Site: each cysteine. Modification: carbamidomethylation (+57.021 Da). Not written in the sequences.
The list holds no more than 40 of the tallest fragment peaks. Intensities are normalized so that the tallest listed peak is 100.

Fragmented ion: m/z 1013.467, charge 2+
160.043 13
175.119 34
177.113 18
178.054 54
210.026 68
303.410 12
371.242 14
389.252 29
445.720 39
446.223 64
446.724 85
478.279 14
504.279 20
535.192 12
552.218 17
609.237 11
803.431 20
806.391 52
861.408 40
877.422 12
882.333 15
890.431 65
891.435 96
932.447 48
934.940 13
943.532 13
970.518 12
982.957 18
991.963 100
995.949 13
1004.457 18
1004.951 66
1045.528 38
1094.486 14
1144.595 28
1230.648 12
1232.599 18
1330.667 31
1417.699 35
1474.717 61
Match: (carb)-NAADHGSGEVIAGGAGDDTIR
Confidence in the match: leaning
Neutral mass: 2024.919 Da
Explained peaks: 175.119 y1, 389.252 y3, 504.279 y4, 861.408 y9, 932.447 y10, 1045.528 y11, 1144.595 y12, 1330.667 y14, 1417.699 y15, 1474.717 y16, 806.391 y17 2+, 934.940 y20 2+, 552.218 b5, 609.237 b6, 882.333 b9, 1094.486 b11, 371.242 y3-H2O, 535.192 b5-NH3, 1004.457 p-H2O 2+, 1004.951 p-NH3 2+

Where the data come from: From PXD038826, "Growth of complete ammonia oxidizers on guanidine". The sample was taken from Candidatus Nitrospira inopinata. Enzyme: trypsin. MS instrument: Q Exactive HF | fragmentation: HCD.